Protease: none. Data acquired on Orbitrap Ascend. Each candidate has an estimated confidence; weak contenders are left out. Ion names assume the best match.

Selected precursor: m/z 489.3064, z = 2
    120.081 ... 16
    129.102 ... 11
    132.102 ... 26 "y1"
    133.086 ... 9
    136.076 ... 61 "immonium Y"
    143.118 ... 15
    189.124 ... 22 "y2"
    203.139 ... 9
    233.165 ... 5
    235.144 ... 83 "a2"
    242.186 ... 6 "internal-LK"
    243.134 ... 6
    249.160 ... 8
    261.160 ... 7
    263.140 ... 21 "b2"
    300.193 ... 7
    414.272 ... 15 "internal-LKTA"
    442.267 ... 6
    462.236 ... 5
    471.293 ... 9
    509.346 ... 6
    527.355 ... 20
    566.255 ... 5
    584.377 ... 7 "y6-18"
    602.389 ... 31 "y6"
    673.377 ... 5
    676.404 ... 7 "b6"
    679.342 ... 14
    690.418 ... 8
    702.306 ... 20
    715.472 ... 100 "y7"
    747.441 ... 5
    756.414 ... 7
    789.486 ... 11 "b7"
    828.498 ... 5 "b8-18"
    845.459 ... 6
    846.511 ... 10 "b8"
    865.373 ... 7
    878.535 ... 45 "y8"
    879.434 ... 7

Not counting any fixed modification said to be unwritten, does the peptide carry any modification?
No reportable modification.

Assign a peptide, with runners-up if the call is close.
VYLKTALGL
Estimated confidence: confident